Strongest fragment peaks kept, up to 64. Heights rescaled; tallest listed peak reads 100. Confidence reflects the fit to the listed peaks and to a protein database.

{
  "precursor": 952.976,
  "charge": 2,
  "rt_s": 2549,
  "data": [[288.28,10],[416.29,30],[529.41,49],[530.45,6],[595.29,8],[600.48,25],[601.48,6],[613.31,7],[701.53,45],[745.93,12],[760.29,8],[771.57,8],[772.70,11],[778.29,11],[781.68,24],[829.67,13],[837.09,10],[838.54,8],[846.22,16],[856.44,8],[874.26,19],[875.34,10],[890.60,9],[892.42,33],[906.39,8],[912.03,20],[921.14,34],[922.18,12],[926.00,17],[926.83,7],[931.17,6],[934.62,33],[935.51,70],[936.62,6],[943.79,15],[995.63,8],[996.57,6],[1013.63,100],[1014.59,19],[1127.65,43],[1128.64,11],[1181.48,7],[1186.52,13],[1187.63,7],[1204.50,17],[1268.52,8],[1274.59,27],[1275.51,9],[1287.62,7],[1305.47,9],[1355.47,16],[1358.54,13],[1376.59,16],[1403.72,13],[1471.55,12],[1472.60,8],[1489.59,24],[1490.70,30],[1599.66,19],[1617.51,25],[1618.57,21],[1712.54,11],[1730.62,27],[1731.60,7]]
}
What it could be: {"LTEASEM(ox)NPSQTALQLR": "99%"}
Formula: C78H133N23O30S
Cleavages seen: 13 of 16
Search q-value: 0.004
From protein: Fibropellin-1 (A0A8W8JHD7)
Residues: 582-598
Species: Magallana gigas
Specificity: one end was not made by the enzyme
Residues the ladder does not order: L1-T2, P9-S10, L16-R17
Ion assignments: 1013.63 y9, 529.41 y4, 701.53 y6, 1127.65 y10, 892.42 b8, 1490.70 y13, 416.29 y3, 1274.59 y11, 600.48 y5, 781.68 y14++, 1489.59 b14, 1014.59 y9 13C, 1599.66 b15-H2O, 1204.50 b11, 1376.59 b13, 846.22 y15++, 943.79 precursor-H2O++, 829.67 y7, 1358.54 b13-H2O, 1403.72 y12, 1186.52 b11-H2O, 745.93 y13++, 1128.64 y10 13C, 778.29 b7, 837.09 y15-H2O++, 288.28 y2, 1275.51 y11 13C, 1305.47 b12, 995.63 y9-H2O, 760.29 b7-H2O, 1287.62 b12-H2O, 613.31 b6-H2O, 530.45 y4 13C, 601.48 y5 13C

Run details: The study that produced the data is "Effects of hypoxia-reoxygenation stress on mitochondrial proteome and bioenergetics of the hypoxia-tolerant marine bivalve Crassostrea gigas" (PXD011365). Sample source (organism): Magallana gigas. The sample: material: gill mitochondria. Digestion: trypsin. The fragments were produced by CID. Expect fragment mass errors of up to 0.5 m/z.